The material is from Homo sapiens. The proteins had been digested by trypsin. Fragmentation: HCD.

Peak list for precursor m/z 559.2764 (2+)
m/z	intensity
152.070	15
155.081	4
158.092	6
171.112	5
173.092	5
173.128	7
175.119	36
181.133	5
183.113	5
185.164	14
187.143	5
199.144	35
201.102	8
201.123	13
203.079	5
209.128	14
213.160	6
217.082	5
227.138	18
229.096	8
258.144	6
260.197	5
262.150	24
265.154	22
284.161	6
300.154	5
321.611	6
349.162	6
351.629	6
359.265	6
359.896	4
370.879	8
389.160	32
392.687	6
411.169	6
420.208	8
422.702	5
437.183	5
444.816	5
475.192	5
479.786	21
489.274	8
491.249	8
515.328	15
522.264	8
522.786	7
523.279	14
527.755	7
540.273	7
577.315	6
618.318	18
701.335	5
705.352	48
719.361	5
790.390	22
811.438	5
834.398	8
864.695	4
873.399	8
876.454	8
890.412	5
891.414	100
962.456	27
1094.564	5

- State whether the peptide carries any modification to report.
  Yes (acetylation on the N-terminus).

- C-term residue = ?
  Arginine, i.e. R.

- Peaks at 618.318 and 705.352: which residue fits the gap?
  They sit 87.034 apart, and that matches serine (S) (residue mass 87.032).

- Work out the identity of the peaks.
  - y1, 175.119
- y4, 489.274
- y5, 618.318
- y6, 705.352
- y7, 834.398
- y8, 891.414
- y9, 962.456
- b2, 227.138
- b3, 284.161
- y1-NH3, 158.092
- y8-H2O, 873.399
- b2-H2O, 209.128
- a2, 199.144
- internal ES, 217.082

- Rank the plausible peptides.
  (ac)-LAGESESNLR
Reliability: high

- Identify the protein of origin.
  Transitional endoplasmic reticulum ATPase (VCP, P55072), residues 278 to 287.

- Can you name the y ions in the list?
  y1, y4, y5, y6, y7, y8 and y9.

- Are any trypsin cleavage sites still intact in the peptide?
  Missed sites: 0.

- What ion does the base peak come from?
  m/z: 891.414 | Ion: y8 | Description: the last 8 residues (GESESNLR), charge 1+